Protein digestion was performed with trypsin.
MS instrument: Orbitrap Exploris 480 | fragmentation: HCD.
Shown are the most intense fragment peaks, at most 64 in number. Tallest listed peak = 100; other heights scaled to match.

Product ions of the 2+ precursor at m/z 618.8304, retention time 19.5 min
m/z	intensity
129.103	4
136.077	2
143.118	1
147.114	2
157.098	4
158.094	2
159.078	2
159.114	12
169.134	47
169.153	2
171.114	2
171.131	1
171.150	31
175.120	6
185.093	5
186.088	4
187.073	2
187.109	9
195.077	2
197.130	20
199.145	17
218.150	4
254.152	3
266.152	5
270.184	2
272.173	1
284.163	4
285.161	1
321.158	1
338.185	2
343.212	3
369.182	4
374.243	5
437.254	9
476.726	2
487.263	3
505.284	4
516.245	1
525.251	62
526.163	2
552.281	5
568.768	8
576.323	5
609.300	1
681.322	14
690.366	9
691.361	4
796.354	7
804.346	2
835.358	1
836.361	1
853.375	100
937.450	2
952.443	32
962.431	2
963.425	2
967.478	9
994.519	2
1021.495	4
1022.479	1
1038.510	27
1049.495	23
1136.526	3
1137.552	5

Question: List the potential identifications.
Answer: VVANYNAMGVAK (99%)

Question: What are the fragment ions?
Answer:
129.103 y1-18
136.077 imm. Y
147.114 y1
171.150 a2
199.145 b2
218.150 y2
270.184 b3
374.243 y4
505.284 y5
576.323 y6
690.366 y7
967.478 y9
1021.495 y10-17
1038.510 y10
Probable second peptide in the scan: VSPVGDEDVYR (2+), giving y1 175.120, b2 187.109, b3 284.163, y2 338.185, y3 437.254, y4 552.281, y5 681.322, y6 796.354, y7 853.375, y8 952.443, y9 1049.495, y10 1136.526